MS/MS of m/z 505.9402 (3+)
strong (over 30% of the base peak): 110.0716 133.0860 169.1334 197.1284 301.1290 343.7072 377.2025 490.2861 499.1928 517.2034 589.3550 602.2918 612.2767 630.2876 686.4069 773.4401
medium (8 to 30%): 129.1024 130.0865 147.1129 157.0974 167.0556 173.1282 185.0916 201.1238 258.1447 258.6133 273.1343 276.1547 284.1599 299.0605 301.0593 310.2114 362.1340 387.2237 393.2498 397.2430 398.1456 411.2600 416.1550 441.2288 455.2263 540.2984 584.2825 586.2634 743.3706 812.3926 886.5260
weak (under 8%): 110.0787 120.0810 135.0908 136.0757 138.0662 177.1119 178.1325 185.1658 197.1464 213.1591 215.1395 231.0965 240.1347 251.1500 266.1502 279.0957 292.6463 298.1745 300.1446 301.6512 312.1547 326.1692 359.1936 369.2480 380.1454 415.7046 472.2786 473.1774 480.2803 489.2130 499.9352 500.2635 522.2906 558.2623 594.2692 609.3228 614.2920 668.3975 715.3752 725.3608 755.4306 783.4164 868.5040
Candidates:
1. HYDTILSPVITEK (confident, 99%)
Modified residues: none
Formula: C69H110N16O22
Mass error: +0.5 ppm
Cleavages seen: 11 of 12
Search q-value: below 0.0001
Observed mass: 1514.799 Da
Residues the ladder does not order: H1-Y2
Labelled peaks:
immonium H	110.0716
y1-H2O+	129.1024
y1-NH3+	130.0865
immonium Y	136.0757
y1+	147.1129
internal-SP-CO	157.0974
internal-PV-CO	169.1334
internal-LS-CO	173.1282
internal-SP	185.0916
internal-VI-CO	185.1658
internal-PV	197.1284
internal-LS	201.1238
internal-VI	213.1591
internal-TI	215.1395
internal-TE	231.0965
y2-H2O+	258.1447
internal-SPV-H2O	266.1502
a2+	273.1343
y2+	276.1547
internal-YD	279.0957
internal-SPV	284.1599
internal-LSP	298.1745
b2+	301.1290
internal-PVI	310.2114
y6++	343.7072
y3-H2O+	359.1936
internal-YDT-H2O	362.1340
y3+	377.2025
internal-YDT	380.1454
y7++	387.2237
internal-LSPV	397.2430
b3-H2O+	398.1456
internal-ILSP	411.2600
b7++	415.7046
b3+	416.1550
b8-H2O++	455.2263
y4-H2O+	472.2786
y4+	490.2861
b4-H2O+	499.1928
precursor-H2O+++	499.9352
precursor-NH3+++	500.2635
b4+	517.2034
internal-PVITE	540.2984
y5+	589.3550
a5+	602.2918
b5-H2O+	612.2767
b5+	630.2876
y6-H2O+	668.3975
y6+	686.4069
a6+	715.3752
b6-H2O+	725.3608
b6+	743.3706
y7-H2O+	755.4306
y7+	773.4401
b7-H2O+	812.3926
y8+	886.5260

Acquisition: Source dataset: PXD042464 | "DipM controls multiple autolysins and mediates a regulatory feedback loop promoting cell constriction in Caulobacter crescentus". The sample was prepared from Caulobacter vibrioides. Sample details: strain: NA1000 derivative; material: cells; extract: anti-FLAG co-immunoprecipitation after formaldehyde crosslinking. The digesting enzyme was trypsin. Acquired on Q Exactive Plus with HCD.